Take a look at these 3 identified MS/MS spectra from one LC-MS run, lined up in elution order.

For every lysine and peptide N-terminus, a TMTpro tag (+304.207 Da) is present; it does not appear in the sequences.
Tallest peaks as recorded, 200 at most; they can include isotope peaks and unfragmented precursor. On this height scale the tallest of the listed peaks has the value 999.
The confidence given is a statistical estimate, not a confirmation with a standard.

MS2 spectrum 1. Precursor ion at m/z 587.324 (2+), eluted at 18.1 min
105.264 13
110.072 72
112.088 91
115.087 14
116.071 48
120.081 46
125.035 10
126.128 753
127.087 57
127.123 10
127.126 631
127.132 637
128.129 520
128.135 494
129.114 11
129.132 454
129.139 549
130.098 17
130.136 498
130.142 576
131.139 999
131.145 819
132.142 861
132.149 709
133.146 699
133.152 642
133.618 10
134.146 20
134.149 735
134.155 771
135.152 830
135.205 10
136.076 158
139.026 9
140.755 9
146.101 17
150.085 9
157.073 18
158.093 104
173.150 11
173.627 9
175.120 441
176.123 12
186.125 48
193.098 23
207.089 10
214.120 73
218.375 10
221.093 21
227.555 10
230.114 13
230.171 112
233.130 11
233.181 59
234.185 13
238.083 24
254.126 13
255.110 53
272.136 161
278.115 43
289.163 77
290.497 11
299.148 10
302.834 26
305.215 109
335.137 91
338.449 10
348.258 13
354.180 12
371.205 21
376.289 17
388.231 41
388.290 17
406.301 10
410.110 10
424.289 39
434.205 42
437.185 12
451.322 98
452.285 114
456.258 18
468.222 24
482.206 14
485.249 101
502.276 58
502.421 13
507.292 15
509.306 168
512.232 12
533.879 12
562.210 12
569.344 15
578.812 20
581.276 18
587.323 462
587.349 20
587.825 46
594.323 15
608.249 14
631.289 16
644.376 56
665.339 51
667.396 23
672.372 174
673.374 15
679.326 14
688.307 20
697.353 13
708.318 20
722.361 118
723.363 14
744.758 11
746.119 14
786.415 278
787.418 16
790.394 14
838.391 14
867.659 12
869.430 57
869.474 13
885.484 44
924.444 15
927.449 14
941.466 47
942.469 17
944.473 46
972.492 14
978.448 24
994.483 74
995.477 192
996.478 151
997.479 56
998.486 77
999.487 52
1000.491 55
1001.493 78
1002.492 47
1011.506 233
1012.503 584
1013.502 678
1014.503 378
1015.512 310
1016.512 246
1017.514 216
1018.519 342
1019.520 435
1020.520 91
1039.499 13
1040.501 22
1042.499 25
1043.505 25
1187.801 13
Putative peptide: FGYNVNR - secure
Species: Mus musculus; Measured neutral mass: 1172.633 Da
Fragment assignments: 131.139 tag reporter | 132.142 tag reporter | 135.152 tag reporter | 131.145 tag reporter | 134.155 tag reporter | 126.128 tag reporter | 134.149 tag reporter | 132.149 tag reporter | 133.146 tag reporter | 133.152 tag reporter | 127.132 tag reporter | 127.126 tag reporter | 130.142 tag reporter | 129.139 tag reporter | 128.129 tag reporter | 130.136 tag reporter | 128.135 tag reporter | 587.323 p^2+ | 129.132 tag reporter | 175.120 y1 | 786.415 b4 | 672.372 b3 | 509.306 b2 | 272.136 y2-17 | 136.076 imm(Y) | 722.361 y6 | 452.285 b1 | 305.215 cleaved tag | 158.093 y1-17 | 485.249 y4-17 | 335.137 int GYN | 112.088 imm(R-17) | 289.163 y2 | 502.276 y4 | 644.376 a3 | 665.339 y5 | 120.081 imm(F) | 587.825 p^2+ M+1 | 885.484 b5 | 434.205 int GYNV | 388.231 y3 | 424.289 a1 | 371.205 y3-17 | 134.146 tag reporter | 578.812 p-17^2+ | 787.418 b4 M+1 | 673.374 b3 M+1 | 723.363 y6 M+1 | 176.123 y1 M+1 | 129.114 imm(R) | 127.123 tag reporter

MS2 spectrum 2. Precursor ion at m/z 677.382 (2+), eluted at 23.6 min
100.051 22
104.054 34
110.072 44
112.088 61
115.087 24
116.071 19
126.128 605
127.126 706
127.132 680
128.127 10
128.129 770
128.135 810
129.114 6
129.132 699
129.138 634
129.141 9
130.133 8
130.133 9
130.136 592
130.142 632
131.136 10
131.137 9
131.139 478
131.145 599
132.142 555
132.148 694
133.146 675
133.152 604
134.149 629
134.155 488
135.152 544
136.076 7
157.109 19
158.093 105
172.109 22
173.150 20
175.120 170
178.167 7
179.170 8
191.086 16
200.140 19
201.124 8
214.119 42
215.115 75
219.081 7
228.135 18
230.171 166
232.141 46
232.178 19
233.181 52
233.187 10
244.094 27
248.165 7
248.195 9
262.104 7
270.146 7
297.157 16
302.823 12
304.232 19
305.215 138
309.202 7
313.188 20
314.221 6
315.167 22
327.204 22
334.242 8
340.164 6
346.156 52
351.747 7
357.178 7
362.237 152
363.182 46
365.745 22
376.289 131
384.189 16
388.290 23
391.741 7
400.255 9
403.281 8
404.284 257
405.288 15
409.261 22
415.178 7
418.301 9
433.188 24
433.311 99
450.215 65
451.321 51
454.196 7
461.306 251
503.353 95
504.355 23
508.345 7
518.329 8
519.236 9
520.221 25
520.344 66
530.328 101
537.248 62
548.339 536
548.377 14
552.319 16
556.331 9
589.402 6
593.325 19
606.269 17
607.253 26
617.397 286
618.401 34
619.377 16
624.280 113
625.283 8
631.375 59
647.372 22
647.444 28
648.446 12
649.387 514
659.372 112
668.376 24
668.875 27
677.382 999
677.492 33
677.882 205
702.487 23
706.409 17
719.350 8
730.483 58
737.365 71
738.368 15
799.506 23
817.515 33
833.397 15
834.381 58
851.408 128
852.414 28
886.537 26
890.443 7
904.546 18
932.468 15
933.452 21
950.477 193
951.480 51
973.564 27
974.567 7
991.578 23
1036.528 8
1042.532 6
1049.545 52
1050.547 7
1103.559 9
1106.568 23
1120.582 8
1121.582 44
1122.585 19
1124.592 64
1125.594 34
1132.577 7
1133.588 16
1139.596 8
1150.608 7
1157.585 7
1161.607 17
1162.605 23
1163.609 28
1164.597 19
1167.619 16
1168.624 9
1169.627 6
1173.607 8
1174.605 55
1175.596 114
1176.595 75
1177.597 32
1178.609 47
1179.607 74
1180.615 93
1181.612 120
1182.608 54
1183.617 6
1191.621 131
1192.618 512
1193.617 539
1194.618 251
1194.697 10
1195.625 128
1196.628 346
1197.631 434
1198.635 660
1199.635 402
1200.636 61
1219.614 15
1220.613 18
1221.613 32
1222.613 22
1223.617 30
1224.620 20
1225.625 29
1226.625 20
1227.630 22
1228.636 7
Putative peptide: VVNISSSMGR - secure
Species: Mus musculus; Measured neutral mass: 1352.749 Da
Fragment assignments: 677.382 p^2+ | 128.135 tag reporter | 128.129 tag reporter | 127.126 tag reporter | 129.132 tag reporter | 132.148 tag reporter | 127.132 tag reporter | 133.146 tag reporter | 129.138 tag reporter | 130.142 tag reporter | 134.149 tag reporter | 126.128 tag reporter | 133.152 tag reporter | 131.145 tag reporter | 130.136 tag reporter | 132.142 tag reporter | 135.152 tag reporter | 134.155 tag reporter | 131.139 tag reporter | 617.397 b3 | 404.284 b1 | 677.882 p^2+ M+1 | 950.477 y9 | 175.120 y1 | 305.215 cleaved tag | 376.289 a1 | 851.408 y8 | 624.280 y6 | 158.093 y1-17 | 503.353 b2 | 215.115 y2-17 | 737.365 y7 | 450.215 y4 | 537.248 y5 | 112.088 imm(R-17) | 730.483 b4 | 834.381 y8-17 | 346.156 y3-17 | 951.480 y9 M+1 | 363.182 y3 | 232.141 y2 | 618.401 b3 M+1 | 104.054 imm(M) | 817.515 b5 | 852.414 y8 M+1 | 1163.609 b9-17 M+1 | 244.094 int SSS-18 | 973.564 b7-18 | 668.875 p-18^2+ M+1 | 607.253 y6-17 | 886.537 b6-18 | 520.221 y5-17 | 668.376 p-18^2+ | 433.188 y4-17 | 702.487 a4 | 504.355 b2 M+1 | 799.506 b5-18 | 991.578 b7 | 1162.605 b9-17 | 315.167 int NIS | 327.204 int VNI | 933.452 y9-17 | 157.109 y1-18 | 904.546 b6 | 606.269 y6-18 | 297.157 int NIS-18 | 738.368 y7 M+1 | 932.468 y9-18 | 833.397 y8-18 | 405.288 b1 M+1 | 128.127 tag reporter | 131.136 tag reporter | 130.133 tag reporter | 519.236 y5-18 | 131.137 tag reporter | 129.141 tag reporter | 130.133 tag reporter | 719.350 y7-18 | 625.283 y6 M+1 | 262.104 int SSS | 974.567 b7-18 M+1 | 589.402 a3 | 129.114 imm(R)

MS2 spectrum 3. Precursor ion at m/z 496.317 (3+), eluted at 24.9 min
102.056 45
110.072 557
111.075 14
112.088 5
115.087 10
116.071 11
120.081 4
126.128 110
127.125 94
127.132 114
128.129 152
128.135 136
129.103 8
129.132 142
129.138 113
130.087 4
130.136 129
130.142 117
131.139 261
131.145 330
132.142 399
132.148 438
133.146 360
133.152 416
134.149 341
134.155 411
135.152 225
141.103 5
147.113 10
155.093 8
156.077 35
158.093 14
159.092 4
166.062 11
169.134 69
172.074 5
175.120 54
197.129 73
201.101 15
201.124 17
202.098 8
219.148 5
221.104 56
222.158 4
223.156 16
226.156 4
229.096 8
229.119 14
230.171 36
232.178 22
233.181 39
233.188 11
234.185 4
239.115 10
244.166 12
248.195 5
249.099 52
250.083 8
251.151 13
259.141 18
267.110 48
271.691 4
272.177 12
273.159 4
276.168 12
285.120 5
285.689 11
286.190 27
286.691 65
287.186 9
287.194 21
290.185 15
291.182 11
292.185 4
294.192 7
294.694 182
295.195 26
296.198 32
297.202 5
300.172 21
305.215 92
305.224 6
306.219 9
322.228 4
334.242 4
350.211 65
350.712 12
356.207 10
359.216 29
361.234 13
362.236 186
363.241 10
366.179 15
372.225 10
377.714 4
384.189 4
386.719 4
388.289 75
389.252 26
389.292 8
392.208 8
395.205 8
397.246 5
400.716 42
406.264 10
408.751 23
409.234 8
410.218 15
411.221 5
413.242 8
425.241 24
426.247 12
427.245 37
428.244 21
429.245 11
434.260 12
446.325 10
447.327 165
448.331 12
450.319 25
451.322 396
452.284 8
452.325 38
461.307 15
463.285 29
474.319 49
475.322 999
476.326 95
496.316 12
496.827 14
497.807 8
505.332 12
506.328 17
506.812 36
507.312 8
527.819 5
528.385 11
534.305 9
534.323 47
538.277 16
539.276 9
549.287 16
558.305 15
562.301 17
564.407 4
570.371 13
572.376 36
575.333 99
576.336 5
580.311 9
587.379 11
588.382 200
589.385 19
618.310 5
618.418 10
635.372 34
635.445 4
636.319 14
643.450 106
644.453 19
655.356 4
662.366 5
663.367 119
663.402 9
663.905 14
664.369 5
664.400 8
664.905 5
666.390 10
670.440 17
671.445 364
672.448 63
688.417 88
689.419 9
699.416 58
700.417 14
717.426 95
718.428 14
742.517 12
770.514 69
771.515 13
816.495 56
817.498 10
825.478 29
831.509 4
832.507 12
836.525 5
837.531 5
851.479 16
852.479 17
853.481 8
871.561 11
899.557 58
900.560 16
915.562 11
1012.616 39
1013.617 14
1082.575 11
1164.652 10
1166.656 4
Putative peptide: GIPVVEHK - secure
Measured neutral mass: 1485.929 Da
Fragment assignments: 475.322 b2 | 110.072 imm(H) | 132.148 tag reporter | 133.152 tag reporter | 134.155 tag reporter | 132.142 tag reporter | 451.322 y1 | 671.445 b4 | 133.146 tag reporter | 134.149 tag reporter | 131.145 tag reporter | 131.139 tag reporter | 135.152 tag reporter | 588.382 y2 | 362.236 b1 | 294.694 y2^2+ | 447.327 a2 | 128.129 tag reporter | 129.132 tag reporter | 128.135 tag reporter | 130.136 tag reporter | 130.142 tag reporter | 127.132 tag reporter | 129.138 tag reporter | 126.128 tag reporter | 643.450 a4 | 476.326 b2 M+1 | 717.426 y3 | 127.125 tag reporter | 305.215 cleaved tag | 197.129 int PV | 770.514 b5 | 169.134 int PV-28 | 350.211 y3-18^2+ | 672.448 b4 M+1 | 699.416 y3-18 | 899.557 b6 | 816.495 y4 | 249.099 int EH-18 | 267.110 int EH | 102.056 imm(E) | 1012.616 y6 | 452.325 y1 M+1 | 506.812 y6^2+ | 572.376 b3 | 296.198 int PVV | 359.216 y3^2+ | 295.195 y2^2+ M+1 | 425.241 int PVVE | 408.751 y4^2+ | 589.385 y2 M+1 | 644.453 a4 M+1 | 201.124 int VE-28 | 562.301 int PVVEH | 900.560 b6 M+1 | 366.179 int VEH | 229.119 int VE | 111.075 imm(H) M+1 | 700.417 y3-18 M+1 | 718.428 y3 M+1 | 1013.617 y6 M+1 | 570.371 y2-18 | 771.515 b5 M+1 | 448.331 a2 M+1 | 742.517 a5 | 350.712 y3-18^2+ M+1 | 496.316 p^3+ | 426.247 int PVVE M+1 | 871.561 a6 | 915.562 y5 | 363.241 b1 M+1 | 817.498 y4 M+1 | 239.115 int EH-28 | 306.219 cleaved tag M+1 | 507.312 y6^2+ M+1 | 297.202 int PVV M+1 | 334.242 a1

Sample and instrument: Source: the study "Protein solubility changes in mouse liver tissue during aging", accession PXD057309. Sample from Mus musculus. Digestion protease: trypsin. Acquisition details: instrument Orbitrap Exploris 480, fragmentation HCD.